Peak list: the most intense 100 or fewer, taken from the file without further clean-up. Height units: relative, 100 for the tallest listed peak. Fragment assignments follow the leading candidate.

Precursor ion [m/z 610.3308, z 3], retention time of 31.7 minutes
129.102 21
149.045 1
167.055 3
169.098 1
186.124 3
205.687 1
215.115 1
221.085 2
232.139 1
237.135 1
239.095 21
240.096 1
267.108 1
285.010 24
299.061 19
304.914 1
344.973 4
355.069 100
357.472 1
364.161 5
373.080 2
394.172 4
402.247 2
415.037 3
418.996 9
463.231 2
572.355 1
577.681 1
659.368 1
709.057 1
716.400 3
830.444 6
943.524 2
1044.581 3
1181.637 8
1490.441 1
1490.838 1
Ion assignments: y12 1181.637, y9 830.444, y11 1044.581, b2 186.124, y8 716.400, y10 943.524, y4 402.247, b2-NH3 169.098, y6 572.355, y2-NH3 215.115, y2 232.139
Assignment: GKPEHVHTLNGSGLAVGR
ID confidence: strong
Modified residues: none; Order not fixed by the main ion series: G1-K2, P3-V6, G11-S12, G13-L14, A15-V16, G17-R18

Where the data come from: Recorded for this sample: organism: Bacillus sp. The proteins were cleaved with trypsin.